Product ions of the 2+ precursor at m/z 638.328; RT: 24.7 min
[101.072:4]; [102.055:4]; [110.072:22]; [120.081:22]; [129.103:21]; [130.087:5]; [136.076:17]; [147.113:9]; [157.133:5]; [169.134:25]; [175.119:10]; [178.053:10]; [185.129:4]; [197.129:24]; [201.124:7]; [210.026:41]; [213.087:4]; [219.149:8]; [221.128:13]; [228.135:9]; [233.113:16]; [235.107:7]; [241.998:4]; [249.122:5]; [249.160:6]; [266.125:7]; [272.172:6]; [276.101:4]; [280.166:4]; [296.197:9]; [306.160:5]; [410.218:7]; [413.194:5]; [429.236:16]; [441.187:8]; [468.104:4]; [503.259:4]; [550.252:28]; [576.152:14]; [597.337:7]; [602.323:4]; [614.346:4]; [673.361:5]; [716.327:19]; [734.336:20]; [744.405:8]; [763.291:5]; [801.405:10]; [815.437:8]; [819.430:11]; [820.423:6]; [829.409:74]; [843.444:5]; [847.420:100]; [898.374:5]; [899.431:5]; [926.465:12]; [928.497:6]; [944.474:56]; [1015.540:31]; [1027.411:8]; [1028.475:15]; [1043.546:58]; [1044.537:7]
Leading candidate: HQFHPSLPVVD
Probability: 0.99
Elemental formula: C59H86N16O16
Intensity explained: 59%
Protein: Twinarginine translocation pathway protein, putative (ACA1_068450, L8HFQ2)
Neutral mass: 1274.641 Da
Peptide ends: one end was not made by the enzyme
Order not shown by the fragments: H1-Q2, P5-S6, V10-D11
Identified fragments:
101.072 → imm Q
110.072 → imm H
120.081 → imm F
169.134 → int PV-CO
197.129 → int PV
201.124 → int SL
233.113 → y2
266.125 → b2
296.197 → int PVV
413.194 → b3
429.236 → y4
550.252 → b4
716.327 → b6-H2O
734.336 → b6
819.430 → a7
829.409 → b7-H2O
847.420 → b7
926.465 → b8-H2O
944.474 → b8
1043.546 → b9

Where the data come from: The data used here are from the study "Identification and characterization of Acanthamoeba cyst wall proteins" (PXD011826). The sample was prepared from Acanthamoeba castellanii str. Neff. Experimental condition: strain: Neff; material: purified mature cyst walls. Proteins were proteolysed with trypsin.